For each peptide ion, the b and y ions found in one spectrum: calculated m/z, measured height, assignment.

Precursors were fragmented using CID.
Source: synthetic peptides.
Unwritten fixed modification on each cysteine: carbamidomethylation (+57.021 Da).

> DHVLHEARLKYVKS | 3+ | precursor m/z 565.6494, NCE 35
234.145(7) [y2]
253.093(37) [b2]
333.213(2) [y3]
352.162(26) [b3]
447.282(5) [y7 2+]
465.246(9) [b4]
479.746(5) [b8 2+]
482.801(67) [y8 2+]
496.277(5) [y4]
536.288(9) [b9 2+]
547.322(40) [y9 2+]
600.336(7) [b10 2+]
602.305(5) [b5]
615.851(16) [y10 2+]
672.393(86) [y11 2+]
681.867(5) [b11 2+]
721.928(100) [y12 2+]
731.347(70) [b6]
795.449(5) [b13 2+]

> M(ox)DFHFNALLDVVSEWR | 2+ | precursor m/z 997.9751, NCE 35
361.198(26) [y2]
410.138(7) [b3]
490.241(7) [y3]
502.264(2) [y8 2+]
547.197(19) [b4]
558.806(2) [y9 2+]
577.273(38) [y4]
594.325(2) [y10 2+]
660.308(1) [b11 2+]
676.341(30) [y5]
694.265(17) [b5]
709.842(2) [b12 2+]
753.358(2) [b13 2+]
775.410(68) [y6]
793.410(21) [y13 2+]
808.308(16) [b6]
817.880(3) [b14 2+]
866.944(100) [y14 2+]
879.345(21) [b7]
890.437(47) [y7]
910.919(5) [b15 2+]
924.457(8) [y15 2+]
1003.521(27) [y8]
1105.514(20) [b9]
1116.605(45) [y9]
1187.642(29) [y10]
1220.541(32) [b10]
1301.685(63) [y11]
1319.609(14) [b11]
1418.677(20) [b12]
1448.753(55) [y12]
1505.709(1) [b13]
1585.812(9) [y13]
1634.752(7) [b14]
1732.881(1) [y14]
1820.831(3) [b15]

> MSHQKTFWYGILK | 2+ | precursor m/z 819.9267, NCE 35
260.197(6) [y2]
356.139(9) [b3]
357.174(1) [b6 2+]
373.281(10) [y3]
430.302(10) [y4]
484.197(21) [b4]
593.366(19) [y5]
605.279(3) [b9 2+]
612.292(16) [b5]
633.790(13) [b10 2+]
642.361(6) [y10 2+]
690.332(27) [b11 2+]
710.890(100) [y11 2+]
713.340(9) [b6]
746.874(19) [b12 2+]
754.406(17) [y12 2+]
779.445(20) [y6]
860.408(6) [b7]
926.513(23) [y7]
1027.561(51) [y8]
1046.488(11) [b8]
1155.656(40) [y9]
1209.551(10) [b9]
1266.572(11) [b10]
1283.715(21) [y10]
1379.656(17) [b11]
1492.741(4) [b12]

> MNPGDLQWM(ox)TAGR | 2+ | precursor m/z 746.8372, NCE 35
404.225(3) [y4]
515.192(1) [b5]
551.261(2) [y5]
624.296(100) [y11 2+]
628.276(2) [b6]
681.317(2) [y12 2+]
737.340(10) [y6]
865.398(4) [y7]
942.414(1) [b8]
978.483(4) [y8]
1089.449(2) [b9]
1247.584(5) [y11]

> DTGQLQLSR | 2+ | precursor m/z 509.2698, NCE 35
175.119(12) [y1]
217.082(28) [b2]
262.151(48) [y2]
274.103(2) [b3]
308.692(1) [y5 2+]
372.722(4) [y6 2+]
375.235(63) [y3]
401.233(24) [y7 2+]
402.162(45) [b4]
451.756(16) [y8 2+]
503.294(100) [y4]
515.246(9) [b5]
616.378(91) [y5]
643.305(32) [b6]
744.436(12) [y6]
756.389(35) [b7]
801.458(69) [y7]
843.421(13) [b8]

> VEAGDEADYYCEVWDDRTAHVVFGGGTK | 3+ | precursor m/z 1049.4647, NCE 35
419.225(3) [y5]
472.204(4) [b5]
537.291(3) [y11 2+]
566.293(7) [y6]
601.246(3) [b6]
615.341(11) [y12 2+]
665.362(9) [y7]
672.284(3) [b7]
672.855(17) [y13 2+]
730.368(10) [y14 2+]
764.430(6) [y8]
787.310(9) [b8]
823.408(29) [y15 2+]
872.942(17) [y16 2+]
901.489(4) [y9]
937.463(13) [y17 2+]
950.374(10) [b9]
972.526(4) [y10]
1017.479(54) [y18 2+]
1037.410(16) [b17 2+]
1073.574(3) [y11]
1087.934(3) [b18 2+]
1099.010(60) [y19 2+]
1113.437(3) [b10]
1180.542(73) [y20 2+]
1191.982(6) [b20 2+]
1229.675(10) [y12]
1238.055(83) [y21 2+]
1241.516(9) [b21 2+]
1273.468(79) [b11]
1291.050(4) [b22 2+]
1338.095(44) [y23 2+]
1344.702(7) [y13]
1364.585(6) [b23 2+]
1393.095(1) [b24 2+]
1395.609(23) [y24 2+]
1402.510(4) [b12]
1421.606(3) [b25 2+]
1424.119(49) [y25 2+]
1459.729(100) [y14]
1501.579(4) [b13]
1802.685(1) [b15]

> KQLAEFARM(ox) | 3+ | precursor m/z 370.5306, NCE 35
166.053(4) [y1]
197.099(11) [y3 2+]
221.145(14) [b4 2+]
257.161(4) [b2]
270.634(100) [y4 2+]
285.666(44) [b5 2+]
322.154(26) [y2]
335.155(14) [y5 2+]
359.200(30) [b6 2+]
393.191(72) [y3]
394.719(28) [b7 2+]
427.215(3) [y7 2+]
441.282(38) [b4]
472.769(14) [b8 2+]
491.245(3) [y8 2+]
540.260(69) [y4]
570.325(68) [b5]
669.302(6) [y5]
717.393(5) [b6]

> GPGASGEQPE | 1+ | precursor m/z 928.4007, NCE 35
370.172(2) [b5]
373.172(3) [y3]
427.194(2) [b6]
502.214(4) [y4]
556.236(10) [b7]
559.236(2) [y5]
646.268(7) [y6]
684.295(100) [b8]
717.305(2) [y7]
774.326(5) [y8]
781.348(6) [b9]
871.379(3) [y9]

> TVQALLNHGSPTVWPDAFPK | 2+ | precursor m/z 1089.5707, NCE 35
391.234(4) [y3]
400.219(3) [b4]
462.271(24) [y4]
511.275(2) [b10 2+]
513.303(4) [b5]
577.298(5) [y5]
579.303(2) [y10 2+]
610.325(3) [b12 2+]
622.819(2) [y11 2+]
626.387(4) [b6]
651.330(2) [y12 2+]
659.859(3) [b13 2+]
674.351(55) [y6]
719.859(2) [y13 2+]
740.430(9) [b7]
752.899(2) [b14 2+]
776.881(3) [y14 2+]
801.425(5) [b15 2+]
833.423(16) [y15 2+]
860.430(88) [y7]
877.489(24) [b8]
889.965(14) [y16 2+]
894.457(6) [b17 2+]
925.483(7) [y17 2+]
934.510(17) [b9]
959.499(22) [y8]
967.992(12) [b18 2+]
989.513(9) [y18 2+]
1016.518(6) [b19 2+]
1021.543(40) [b10]
1039.047(3) [y19 2+]
1118.595(2) [b11]
1157.599(63) [y10]
1219.643(6) [b12]
1244.631(19) [y11]
1301.652(70) [y12]
1318.711(55) [b13]
1438.711(36) [y13]
1504.791(100) [b14]
1552.754(33) [y14]
1601.844(1) [b15]
1665.838(17) [y15]
1716.870(42) [b16]
1778.922(2) [y16]
1787.907(17) [b17]
1849.960(1) [y17]
1934.976(44) [b18]

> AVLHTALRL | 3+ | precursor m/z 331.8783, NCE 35
171.113(10) [b2]
201.147(2) [y3 2+]
355.719(2) [y6 2+]
412.261(100) [y7 2+]
461.795(7) [y8 2+]
573.372(2) [y5]